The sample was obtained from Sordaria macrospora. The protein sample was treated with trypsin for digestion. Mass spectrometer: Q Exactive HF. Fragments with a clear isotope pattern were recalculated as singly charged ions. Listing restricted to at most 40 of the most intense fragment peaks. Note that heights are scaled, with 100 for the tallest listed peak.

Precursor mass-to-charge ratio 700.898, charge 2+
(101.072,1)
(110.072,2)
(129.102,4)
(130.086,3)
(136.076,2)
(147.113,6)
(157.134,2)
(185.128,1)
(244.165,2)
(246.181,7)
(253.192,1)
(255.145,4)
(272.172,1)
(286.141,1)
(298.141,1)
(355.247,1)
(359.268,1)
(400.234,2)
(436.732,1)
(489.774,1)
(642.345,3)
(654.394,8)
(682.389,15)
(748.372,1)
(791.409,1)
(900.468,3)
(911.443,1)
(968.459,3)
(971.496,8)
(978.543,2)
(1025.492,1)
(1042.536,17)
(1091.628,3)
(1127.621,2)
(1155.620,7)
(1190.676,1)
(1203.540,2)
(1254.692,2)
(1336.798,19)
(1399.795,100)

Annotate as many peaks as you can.
147.113: y1+, 246.181: y2+, 359.268: y3+, 355.247: b3+, 900.468: b8+, 971.496: b9+, 1042.536: b10+, 1155.620: b11+, 1254.692: b12+, 129.102: y1-H2O+, 130.086: y1-NH3+, 978.543: b10-CH4SO+, 1091.628: b11-CH4SO+, 1127.621: a11+

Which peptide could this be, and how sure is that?
1) VVRPM(+15.99)DSVAAIVK	99%

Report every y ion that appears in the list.
y1, y2 and y3.